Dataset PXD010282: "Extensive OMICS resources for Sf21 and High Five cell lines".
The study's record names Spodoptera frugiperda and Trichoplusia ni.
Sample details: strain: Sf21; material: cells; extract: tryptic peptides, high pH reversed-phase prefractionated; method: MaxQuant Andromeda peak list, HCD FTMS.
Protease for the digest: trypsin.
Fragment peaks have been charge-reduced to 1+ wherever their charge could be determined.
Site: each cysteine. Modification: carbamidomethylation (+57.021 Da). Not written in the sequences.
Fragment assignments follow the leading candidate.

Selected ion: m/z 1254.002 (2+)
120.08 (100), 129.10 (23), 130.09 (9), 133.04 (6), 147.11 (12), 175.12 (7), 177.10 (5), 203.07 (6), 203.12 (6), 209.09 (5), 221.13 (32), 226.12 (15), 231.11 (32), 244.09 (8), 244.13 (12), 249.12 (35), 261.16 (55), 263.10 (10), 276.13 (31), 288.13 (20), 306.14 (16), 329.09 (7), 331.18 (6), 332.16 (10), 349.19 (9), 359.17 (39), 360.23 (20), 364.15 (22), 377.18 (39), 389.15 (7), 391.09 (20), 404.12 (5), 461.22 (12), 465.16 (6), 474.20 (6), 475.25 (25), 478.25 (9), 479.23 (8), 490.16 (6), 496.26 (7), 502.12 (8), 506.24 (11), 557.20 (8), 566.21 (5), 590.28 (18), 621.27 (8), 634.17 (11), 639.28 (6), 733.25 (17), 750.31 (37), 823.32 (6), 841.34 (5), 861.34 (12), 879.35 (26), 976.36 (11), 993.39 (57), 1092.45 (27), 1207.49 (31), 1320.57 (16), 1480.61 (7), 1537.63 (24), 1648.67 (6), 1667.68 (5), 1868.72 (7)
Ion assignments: 120.08 = immonium F, 129.10 = y1-H2O, 130.09 = y1-NH3, 133.04 = immonium C(cam), 147.11 = y1, 203.07 = int. DS, 221.13 = int. FT-CO, 231.11 = int. FT-H2O, 244.09 = int. NE, 244.13 = y2-NH3, 249.12 = int. FT, 261.16 = y2, 263.10 = int. FD, 276.13 = b3, 288.13 = int. GFT-H2O, 306.14 = int. GFT, 349.19 = a4, 359.17 = b4-H2O, 360.23 = y3, 364.15 = int. TFD, 377.18 = b4, 389.15 = int. CLD, 391.09 = int. CDD, 404.12 = int. NEC, 465.16 = int. FDSD, 475.25 = y4, 490.16 = int. CDDV, 506.24 = b5-H2O, 590.28 = y5, 621.27 = b6-H2O, 639.28 = b6, 750.31 = y6, 823.32 = b8-H2O, 841.34 = b8, 861.34 = y7-H2O, 879.35 = y7, 976.36 = y8-NH3, 993.39 = y8, 1092.45 = y9, 1207.49 = y10, 1320.57 = y11, 1480.61 = y12, 1537.63 = y13, 1648.67 = y14-H2O, 1868.72 = y16
Possible peptides:
1) AGFTFDSDEGCLDVNECDDVNK: 99%
Molecular formula: C102H151N27O43S2
Cleavages seen: 17 of 21
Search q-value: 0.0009
Observed mass: 2505.989 Da
Residues whose order the peaks leave open: A1-F3, F5-D6, S7-D8